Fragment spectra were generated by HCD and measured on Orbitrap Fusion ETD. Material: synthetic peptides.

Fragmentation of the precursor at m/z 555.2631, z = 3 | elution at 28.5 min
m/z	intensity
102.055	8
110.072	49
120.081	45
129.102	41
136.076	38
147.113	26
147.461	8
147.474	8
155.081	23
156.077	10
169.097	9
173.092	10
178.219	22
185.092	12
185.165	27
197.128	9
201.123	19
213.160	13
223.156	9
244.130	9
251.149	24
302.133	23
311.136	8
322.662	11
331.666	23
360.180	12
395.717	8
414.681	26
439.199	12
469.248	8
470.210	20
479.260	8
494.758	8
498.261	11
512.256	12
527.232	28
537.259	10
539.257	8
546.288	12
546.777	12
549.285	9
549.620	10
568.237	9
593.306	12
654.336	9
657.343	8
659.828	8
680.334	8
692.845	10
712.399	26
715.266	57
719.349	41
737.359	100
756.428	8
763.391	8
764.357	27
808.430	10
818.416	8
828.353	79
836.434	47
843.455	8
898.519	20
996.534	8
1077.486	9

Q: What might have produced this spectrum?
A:
1) HILDGGSGVIM[Oxidation]EHPGE: 99%

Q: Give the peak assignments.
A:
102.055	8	imm(E)
110.072	49	imm(H)
120.081	45	unknown
129.102	41	unknown
136.076	38	unknown
147.113	26	unknown
147.461	8	unknown
147.474	8	unknown
155.081	23	PG internal
156.077	10	unknown
169.097	9	unknown
173.092	10	unknown
178.219	22	unknown
185.092	12	unknown
185.165	27	VI-CO internal
197.128	9	unknown
201.123	19	unknown
213.160	13	VI internal
223.156	9	a2+
244.130	9	SGV internal
251.149	24	b2+
302.133	23	y3+
311.136	8	unknown
322.662	11	unknown
331.666	23	b7-H2O++
360.180	12	b8-H2O++
395.717	8	unknown
414.681	26	y7++
439.199	12	y4+
469.248	8	unknown
470.210	20	unknown
479.260	8	b4+
494.758	8	unknown
498.261	11	unknown
512.256	12	unknown
527.232	28	y10-H2O++
537.259	10	unknown
539.257	8	unknown
546.288	12	unknown
546.777	12	unknown
549.285	9	unknown
549.620	10	unknown
568.237	9	y5+
593.306	12	b6+
654.336	9	unknown
657.343	8	unknown
659.828	8	unknown
680.334	8	b7+
692.845	10	unknown
712.399	26	unknown
715.266	57	y6+
719.349	41	b8-H2O+
737.359	100	b8+
756.428	8	unknown
763.391	8	unknown
764.357	27	y7-CH4SO+
808.430	10	a9+
818.416	8	b9-H2O+
828.353	79	y7+
836.434	47	b9+
843.455	8	unknown
898.519	20	unknown
996.534	8	unknown
1077.486	9	unknown

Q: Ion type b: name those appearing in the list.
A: b2, b4, b6, b7, b8 and b9.

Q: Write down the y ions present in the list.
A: y3, y4, y5, y6 and y7.

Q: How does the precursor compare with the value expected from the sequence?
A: m/z (calc) = 555.2630; error = +0.2 ppm.